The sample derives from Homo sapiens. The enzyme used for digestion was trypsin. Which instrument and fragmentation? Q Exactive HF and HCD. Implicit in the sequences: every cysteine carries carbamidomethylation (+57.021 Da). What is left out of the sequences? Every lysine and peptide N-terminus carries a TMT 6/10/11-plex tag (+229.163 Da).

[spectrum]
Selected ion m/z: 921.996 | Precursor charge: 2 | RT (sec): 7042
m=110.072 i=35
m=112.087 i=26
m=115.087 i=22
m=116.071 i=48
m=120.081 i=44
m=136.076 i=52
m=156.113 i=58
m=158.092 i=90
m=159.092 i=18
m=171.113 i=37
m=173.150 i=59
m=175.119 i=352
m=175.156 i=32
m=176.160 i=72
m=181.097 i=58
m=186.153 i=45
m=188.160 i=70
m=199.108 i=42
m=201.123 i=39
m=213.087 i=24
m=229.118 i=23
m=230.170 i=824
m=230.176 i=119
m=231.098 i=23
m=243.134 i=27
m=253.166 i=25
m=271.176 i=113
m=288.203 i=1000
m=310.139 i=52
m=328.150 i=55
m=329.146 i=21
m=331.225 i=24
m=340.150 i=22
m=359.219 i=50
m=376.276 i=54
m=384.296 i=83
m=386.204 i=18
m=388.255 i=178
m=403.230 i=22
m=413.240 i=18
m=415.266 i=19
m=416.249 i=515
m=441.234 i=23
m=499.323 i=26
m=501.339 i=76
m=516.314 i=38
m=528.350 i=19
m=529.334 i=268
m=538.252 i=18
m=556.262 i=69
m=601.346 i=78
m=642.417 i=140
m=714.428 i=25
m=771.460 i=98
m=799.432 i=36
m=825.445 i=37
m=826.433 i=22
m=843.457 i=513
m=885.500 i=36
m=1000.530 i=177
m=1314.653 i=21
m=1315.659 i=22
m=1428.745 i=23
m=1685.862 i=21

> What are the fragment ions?
175.119 [y1 +R] | 288.203 [y2 +L] | 403.230 [y3 +D] | 516.314 [y4 +L] | 843.457 [y7 +PTE] | 1314.653 [y11] | 416.249 [b1 +W] | 529.334 [b2 +I] | 642.417 [b3 +L] | 771.460 [b4 +E] | 885.500 [b5 +N] | 1000.530 [b6 +D] | 158.092 [y1-17] | 271.176 [y2-17] | 386.204 [y3-17] | 825.445 [y7-18] | 826.433 [y7-17] | 388.255 [a1] | 501.339 [a2] | 171.113 [PT-28 internal] | 181.097 [PT-18 internal] | 199.108 [PT internal] | 201.123 [LD-28 internal] | 213.087 [DP internal] | 229.118 [LD internal] | 231.098 [TE internal] | 243.134 [LE internal] | 310.139 [PTE-18 internal] | 328.150 [PTE internal] | 441.234 [PTEL internal] | 556.262 [PTELD internal] | 112.087 [immonium R-17] | 159.092 [immonium W] | 230.170 [whole tag] | 1315.659 [y11+i]

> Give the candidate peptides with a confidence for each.
WILENDPTELDLR (99%)